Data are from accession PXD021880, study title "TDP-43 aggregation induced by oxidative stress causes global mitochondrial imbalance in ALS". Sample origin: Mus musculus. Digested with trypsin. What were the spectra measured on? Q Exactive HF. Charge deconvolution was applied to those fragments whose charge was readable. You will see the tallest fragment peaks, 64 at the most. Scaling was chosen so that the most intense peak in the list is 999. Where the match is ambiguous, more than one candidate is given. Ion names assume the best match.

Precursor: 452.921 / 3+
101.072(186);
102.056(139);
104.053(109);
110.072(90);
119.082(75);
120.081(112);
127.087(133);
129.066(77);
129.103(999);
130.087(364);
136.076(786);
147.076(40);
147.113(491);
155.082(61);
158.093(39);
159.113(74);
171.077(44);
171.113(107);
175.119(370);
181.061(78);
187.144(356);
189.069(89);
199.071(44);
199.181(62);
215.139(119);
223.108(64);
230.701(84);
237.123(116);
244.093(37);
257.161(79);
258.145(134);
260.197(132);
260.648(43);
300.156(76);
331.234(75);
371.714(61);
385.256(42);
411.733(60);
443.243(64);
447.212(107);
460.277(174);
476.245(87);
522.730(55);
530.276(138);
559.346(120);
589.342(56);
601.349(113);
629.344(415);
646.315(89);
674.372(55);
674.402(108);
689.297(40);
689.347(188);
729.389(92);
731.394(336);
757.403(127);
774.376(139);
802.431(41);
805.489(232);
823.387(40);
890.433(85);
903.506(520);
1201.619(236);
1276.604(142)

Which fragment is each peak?
129.103 b(2)^2, 147.113 y(1), 130.087 y(1)-NH3, 731.394 y(7), 460.277 y(4), 102.056 Imm-E, 260.197 y(2), 559.346 y(5), 300.156 int. VEA, 331.234 y(3), 674.372 y(6), 802.431 y(8), 244.093 int. AGD

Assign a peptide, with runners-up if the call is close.
1) KKGGPSAGDVEAIK (prob. 99%)